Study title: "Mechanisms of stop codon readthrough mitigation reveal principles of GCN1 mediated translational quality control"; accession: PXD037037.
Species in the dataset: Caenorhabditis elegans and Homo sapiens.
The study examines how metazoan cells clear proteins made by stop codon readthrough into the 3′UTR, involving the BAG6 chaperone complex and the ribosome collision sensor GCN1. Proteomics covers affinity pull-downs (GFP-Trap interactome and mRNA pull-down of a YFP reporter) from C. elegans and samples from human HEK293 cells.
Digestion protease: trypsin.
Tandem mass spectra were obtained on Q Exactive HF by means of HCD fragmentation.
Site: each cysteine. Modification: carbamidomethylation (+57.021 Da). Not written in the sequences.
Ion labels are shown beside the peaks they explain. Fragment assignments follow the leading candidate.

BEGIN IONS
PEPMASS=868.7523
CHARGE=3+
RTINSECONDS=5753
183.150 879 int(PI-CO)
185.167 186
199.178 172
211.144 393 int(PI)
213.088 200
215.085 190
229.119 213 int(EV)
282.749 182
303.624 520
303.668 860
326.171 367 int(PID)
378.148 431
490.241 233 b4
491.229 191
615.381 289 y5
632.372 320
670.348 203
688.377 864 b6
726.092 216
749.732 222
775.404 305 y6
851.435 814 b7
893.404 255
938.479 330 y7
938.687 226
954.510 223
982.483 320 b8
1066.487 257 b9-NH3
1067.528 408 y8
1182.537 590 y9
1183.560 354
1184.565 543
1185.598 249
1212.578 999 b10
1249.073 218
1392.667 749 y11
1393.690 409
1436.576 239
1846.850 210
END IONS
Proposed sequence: RGFEVVYMTEPIDEYCVQQLK [0.99]
Modified residues: only the fixed ones
Bonds covered: 10 of 20
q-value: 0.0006
From protein: Heat shock protein HSP 90-beta (HSP90AB1, P08238)
Location: 506-526
Taxon: Homo sapiens